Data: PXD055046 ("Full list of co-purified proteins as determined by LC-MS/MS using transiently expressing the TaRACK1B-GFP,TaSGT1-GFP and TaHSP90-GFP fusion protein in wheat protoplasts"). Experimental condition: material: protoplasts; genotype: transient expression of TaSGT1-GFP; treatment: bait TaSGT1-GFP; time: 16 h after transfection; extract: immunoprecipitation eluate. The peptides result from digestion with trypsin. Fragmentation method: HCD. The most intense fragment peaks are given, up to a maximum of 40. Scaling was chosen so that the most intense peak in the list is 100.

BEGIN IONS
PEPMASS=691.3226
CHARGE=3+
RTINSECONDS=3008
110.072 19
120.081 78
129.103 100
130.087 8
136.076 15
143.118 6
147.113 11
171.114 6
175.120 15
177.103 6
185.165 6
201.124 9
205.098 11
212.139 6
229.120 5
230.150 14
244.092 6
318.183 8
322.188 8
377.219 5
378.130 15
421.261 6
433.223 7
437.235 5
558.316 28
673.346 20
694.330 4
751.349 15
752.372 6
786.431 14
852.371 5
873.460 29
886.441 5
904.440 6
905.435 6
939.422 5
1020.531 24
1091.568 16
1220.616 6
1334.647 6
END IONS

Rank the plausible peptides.
TKFDDMNEAFSLDHVFR
Reliability: 99%

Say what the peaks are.
y1 (175.12); y2 (322.19); y3 (421.26); y4 (558.32); y5 (673.35); y6 (786.43); y7 (873.46); y7(2+) (437.24); y8 (1020.53); y9 (1091.57); y10 (1220.62); y11 (1334.65); b2 (230.15); b3 (377.22); b7 (852.37); b2-18 (212.14); internal SL (201.12); internal LD (229.12); internal NE (244.09); internal FDD (378.13); imm(H) (110.07); imm(F) (120.08)

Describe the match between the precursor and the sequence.
Taking 691.3229 as the calculated m/z, the error equals -0.5 ppm.

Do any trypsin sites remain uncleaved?
1 missed: after K2.

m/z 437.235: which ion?
m/z 437.235 represents y7(2+), namely the last 7 residues (SLDHVFR), charge 2+.